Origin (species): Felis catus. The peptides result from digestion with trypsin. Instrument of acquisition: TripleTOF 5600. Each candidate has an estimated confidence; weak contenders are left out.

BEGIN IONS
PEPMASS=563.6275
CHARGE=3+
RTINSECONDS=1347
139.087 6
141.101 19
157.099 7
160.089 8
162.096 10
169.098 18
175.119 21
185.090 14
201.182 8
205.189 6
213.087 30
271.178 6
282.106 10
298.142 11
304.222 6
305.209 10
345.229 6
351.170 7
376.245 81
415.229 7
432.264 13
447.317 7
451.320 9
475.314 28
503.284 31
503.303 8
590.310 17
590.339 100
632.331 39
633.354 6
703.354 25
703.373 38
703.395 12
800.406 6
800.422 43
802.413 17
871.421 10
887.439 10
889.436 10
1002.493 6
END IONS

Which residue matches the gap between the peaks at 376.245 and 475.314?
A residue mass of 99.068, that of valine (V), matches the observed gap of 99.069.

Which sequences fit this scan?
[iTRAQ8plex]-AVDPDSPAEASGLR
Certainty: 99%
Other contenders: none found

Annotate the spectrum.
internal PA-28 = 141.101, internal PA = 169.098, y1 = 175.119, internal SP = 185.090, internal DP = 213.087, y2-17 = 271.178, tag ion = 305.209, y3 = 345.229, b1 = 376.245, y4-17 = 415.229, y4 = 432.264, a2 = 447.317, b2 = 475.314, y5 = 503.284, b3 = 590.339, y6 = 632.331, y7 = 703.373, y8 = 800.422, b5 = 802.413, y9 = 887.439, b6 = 889.436, y10 = 1002.493

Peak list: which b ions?
b1, b2, b3, b5 and b6.

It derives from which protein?
Na(+)/H(+) exchange regulatory cofactor NHE-RF (SLC9A3R1, A0ABI8AF27), residues 188 to 201.